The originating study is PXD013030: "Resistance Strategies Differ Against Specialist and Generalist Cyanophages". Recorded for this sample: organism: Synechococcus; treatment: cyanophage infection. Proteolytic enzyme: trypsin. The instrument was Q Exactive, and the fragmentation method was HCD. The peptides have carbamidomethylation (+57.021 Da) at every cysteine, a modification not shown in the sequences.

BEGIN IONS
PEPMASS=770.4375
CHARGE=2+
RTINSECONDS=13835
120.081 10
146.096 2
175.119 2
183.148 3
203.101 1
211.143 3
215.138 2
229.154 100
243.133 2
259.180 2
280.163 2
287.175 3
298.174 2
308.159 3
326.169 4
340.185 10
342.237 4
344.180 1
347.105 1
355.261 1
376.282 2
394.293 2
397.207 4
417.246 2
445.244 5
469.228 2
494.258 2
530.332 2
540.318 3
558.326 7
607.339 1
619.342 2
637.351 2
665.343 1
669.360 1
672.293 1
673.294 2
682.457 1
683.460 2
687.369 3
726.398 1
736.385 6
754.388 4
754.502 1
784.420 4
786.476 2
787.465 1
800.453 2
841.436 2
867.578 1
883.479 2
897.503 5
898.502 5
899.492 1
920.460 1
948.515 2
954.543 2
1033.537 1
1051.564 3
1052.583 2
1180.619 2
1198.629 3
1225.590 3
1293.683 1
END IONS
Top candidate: ELTAPLEPSLFLPL
Assignment confidence: 90%
Chemical formula: C74H118N14O21; Theoretical neutral mass: 1538.8596 Da; Explained intensity: 74%; Bonds covered: 6 of 13; Cleavage: one end was not made by the enzyme; Order not fixed by the main ion series: E1-L2, A4-E7, P8-L10, P13-L14
Fragment assignments:
- 229.154: y2+
- 340.185: internal PLE
- 120.081: F immonium
- 558.326: internal PSLFL
- 736.385: b7-H2O+
- 898.502: y8-H2O+ M+1
- 445.244: internal PSLF
- 897.503: y8-H2O+
- 397.207: b4-H2O+
- 342.237: y3+
- 754.388: b7+
- 326.169: b3-H2O+
- 1198.629: b11+
- 211.143: y2-H2O+
- 1051.564: b10+
- 786.476: y7+
- 215.138: a2+
- 298.174: internal PSL
- 243.133: b2+
- 280.163: internal PSL-H2O
- 1180.619: b11-H2O+
- 494.258: b5-H2O+
- 637.351: internal PLEPSL
- 726.398: a7+
- 607.339: b6-H2O+
- 344.180: b3+
- 920.460: b9-H2O+